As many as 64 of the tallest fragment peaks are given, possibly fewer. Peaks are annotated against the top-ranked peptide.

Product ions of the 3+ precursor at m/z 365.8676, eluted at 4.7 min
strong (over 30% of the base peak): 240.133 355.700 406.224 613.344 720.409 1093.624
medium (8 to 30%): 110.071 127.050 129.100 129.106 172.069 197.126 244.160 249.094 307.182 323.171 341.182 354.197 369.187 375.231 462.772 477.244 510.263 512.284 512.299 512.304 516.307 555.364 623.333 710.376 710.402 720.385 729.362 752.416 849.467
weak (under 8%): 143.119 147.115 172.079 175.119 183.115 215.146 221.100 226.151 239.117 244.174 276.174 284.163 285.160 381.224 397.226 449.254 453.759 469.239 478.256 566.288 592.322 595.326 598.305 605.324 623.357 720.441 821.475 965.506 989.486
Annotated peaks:
  110.071 immonium H
  172.069 b2
  175.119 y1
  285.160 b3
  355.700 y6^2
  375.231 y3
  397.226 y7-H2O^2
  406.224 y7^2
  453.759 y8-H2O^2
  462.772 y8^2
  512.299 y4
  566.288 b6-H2O
  595.326 y5-H2O
  613.344 y5
  710.402 y6
Leading candidate: GNLTPTHTVR
Confidence: very strong
Next best: nothing close
PTMs: none
Molecular formula: C46H78N16O15
Theoretical neutral mass: 1094.5833 Da
Intensity explained: 34%
Bonds covered: 7 of 9
Measured neutral mass: 1094.581 Da
Stretches of unproven order: G1-N2, T8-V9

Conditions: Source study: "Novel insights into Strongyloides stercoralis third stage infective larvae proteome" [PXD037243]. In terms of species, the sample is from Strongyloides stercoralis. Conditions of this sample: material: infective third-stage larvae (iL3); time: 3 days agar plate culture; extract: RapiGest SF in TEAB lysate, tryptic digest. The proteins were cleaved with trypsin. What were the spectra measured on? TripleTOF 5600.